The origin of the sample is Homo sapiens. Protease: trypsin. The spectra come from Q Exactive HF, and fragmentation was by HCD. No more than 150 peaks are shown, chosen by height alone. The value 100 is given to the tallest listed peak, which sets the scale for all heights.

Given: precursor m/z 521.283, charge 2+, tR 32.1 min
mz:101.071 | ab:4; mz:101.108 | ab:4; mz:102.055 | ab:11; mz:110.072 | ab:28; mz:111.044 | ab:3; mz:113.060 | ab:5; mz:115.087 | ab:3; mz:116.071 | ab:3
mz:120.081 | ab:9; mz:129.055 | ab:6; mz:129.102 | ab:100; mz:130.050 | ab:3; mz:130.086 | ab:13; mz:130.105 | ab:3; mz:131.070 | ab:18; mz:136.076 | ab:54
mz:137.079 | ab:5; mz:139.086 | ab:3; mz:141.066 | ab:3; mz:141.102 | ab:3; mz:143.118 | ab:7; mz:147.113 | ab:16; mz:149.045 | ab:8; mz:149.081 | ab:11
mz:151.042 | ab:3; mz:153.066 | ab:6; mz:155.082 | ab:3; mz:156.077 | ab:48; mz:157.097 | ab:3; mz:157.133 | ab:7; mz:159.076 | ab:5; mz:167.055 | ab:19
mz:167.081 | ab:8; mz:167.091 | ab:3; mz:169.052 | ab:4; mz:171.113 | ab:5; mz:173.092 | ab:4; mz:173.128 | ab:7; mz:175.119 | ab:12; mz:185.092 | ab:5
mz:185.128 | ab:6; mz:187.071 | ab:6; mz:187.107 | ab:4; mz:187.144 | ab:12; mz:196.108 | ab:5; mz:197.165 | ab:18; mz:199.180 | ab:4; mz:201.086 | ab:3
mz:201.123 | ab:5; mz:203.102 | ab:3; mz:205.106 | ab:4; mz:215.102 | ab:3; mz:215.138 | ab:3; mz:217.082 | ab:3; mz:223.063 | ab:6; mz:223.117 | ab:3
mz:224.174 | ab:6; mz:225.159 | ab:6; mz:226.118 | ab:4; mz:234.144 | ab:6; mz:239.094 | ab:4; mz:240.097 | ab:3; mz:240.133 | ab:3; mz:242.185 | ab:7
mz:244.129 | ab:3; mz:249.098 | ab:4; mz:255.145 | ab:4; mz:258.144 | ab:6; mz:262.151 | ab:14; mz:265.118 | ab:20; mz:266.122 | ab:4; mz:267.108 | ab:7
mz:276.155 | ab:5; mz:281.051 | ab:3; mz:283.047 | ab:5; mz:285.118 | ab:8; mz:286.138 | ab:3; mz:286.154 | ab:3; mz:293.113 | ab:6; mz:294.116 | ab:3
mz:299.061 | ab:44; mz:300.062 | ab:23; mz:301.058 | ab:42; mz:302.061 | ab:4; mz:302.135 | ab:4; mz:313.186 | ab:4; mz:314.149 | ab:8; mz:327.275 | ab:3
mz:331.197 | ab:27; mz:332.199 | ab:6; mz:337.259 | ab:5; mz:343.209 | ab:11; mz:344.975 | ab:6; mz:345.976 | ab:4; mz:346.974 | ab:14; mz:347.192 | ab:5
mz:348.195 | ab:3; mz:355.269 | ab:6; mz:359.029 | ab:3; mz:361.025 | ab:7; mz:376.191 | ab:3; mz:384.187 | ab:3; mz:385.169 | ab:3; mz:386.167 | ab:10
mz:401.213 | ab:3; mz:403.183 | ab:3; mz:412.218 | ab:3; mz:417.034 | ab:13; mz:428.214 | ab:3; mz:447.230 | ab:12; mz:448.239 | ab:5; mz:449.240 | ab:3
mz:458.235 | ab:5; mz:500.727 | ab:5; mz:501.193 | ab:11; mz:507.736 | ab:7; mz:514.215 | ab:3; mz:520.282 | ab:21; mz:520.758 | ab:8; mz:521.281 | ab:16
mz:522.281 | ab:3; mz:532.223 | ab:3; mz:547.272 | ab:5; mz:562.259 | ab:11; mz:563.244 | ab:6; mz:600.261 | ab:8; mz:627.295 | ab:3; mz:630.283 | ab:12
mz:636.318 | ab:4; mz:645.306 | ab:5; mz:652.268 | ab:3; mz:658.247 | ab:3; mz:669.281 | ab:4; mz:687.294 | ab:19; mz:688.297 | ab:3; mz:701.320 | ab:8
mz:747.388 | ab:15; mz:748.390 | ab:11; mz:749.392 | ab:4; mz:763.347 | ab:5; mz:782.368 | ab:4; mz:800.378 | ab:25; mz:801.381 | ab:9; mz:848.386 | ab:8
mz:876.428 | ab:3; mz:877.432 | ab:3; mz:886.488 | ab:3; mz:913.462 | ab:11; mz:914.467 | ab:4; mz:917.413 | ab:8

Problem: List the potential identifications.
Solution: KLISVDTEH
P(correct): 99%

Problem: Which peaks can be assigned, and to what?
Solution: a1+ 101.108, imm E 102.055, imm H 110.072, y1+ 156.077, b2-H2O+ 224.174, b2-NH3+ 225.159, b2+ 242.185, y2-H2O+ 267.108, y2+ 285.118, int(SVD) 302.135, a3+ 327.275, b3-H2O+ 337.259, b3+ 355.269, y3+ 386.167, int(SVDT) 403.183, y4+ 501.193, parent++ 521.281, y5+ 600.261, y6-H2O+ 669.281, y6+ 687.294, y6+ M+1 688.297, y7-H2O+ 782.368, y7+ 800.378, y7+ M+1 801.381, b8+ 886.488, y8+ 913.462, y8+ M+1 914.467

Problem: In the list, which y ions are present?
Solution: y1, y2, y3, y4, y5, y6, y7 and y8.

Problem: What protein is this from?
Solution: Ceruloplasmin (CP, P00450), residues 43 to 51.